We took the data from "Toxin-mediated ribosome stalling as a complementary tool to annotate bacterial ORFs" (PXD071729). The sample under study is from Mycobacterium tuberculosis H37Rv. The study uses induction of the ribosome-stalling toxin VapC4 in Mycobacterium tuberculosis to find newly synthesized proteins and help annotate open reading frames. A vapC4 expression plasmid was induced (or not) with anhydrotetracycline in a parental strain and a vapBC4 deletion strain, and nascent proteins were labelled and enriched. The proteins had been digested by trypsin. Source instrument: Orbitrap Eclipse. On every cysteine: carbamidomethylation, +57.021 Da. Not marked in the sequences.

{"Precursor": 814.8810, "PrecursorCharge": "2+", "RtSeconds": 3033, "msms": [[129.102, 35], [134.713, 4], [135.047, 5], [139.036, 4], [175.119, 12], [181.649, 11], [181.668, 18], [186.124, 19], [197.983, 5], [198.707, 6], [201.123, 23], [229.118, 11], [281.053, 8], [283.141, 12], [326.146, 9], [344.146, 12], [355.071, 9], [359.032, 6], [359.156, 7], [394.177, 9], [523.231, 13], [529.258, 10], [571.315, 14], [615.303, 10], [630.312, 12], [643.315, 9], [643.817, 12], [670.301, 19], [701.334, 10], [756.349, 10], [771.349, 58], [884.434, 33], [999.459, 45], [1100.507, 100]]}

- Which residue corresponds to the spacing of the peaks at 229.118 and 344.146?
  Observed difference: 115.028. Matching residue: aspartate (D). Residue mass: 115.027.

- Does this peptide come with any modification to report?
  No modification to report.

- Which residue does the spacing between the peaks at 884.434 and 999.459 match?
  Measured gap 115.025 versus residue mass 115.027: a match to aspartate (D).

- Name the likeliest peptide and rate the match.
  VEDGKTDITFTCSR
Probability correct: 0.99

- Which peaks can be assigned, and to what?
  175.119: y1, 523.231: y4, 670.301: y5, 771.349: y6, 884.434: y7, 999.459: y8, 1100.507: y9, 643.315: y11²⁺, 229.118: b2, 344.146: b3, 529.258: b5, 630.312: b6, 756.349: y13-H2O²⁺, 201.123: a2, 186.124: internal-GK, 643.817: y11²⁺ 13C

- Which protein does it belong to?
  Aspartokinase (ask, P9WPX3), residues 303 to 316.

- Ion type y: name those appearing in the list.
  y1, y4, y5, y6, y7, y8, y9 and y11.

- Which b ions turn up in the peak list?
  b2, b3, b5 and b6.

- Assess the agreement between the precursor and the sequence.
  Since the calculated m/z is 814.8829, the error works out to -2.3 ppm.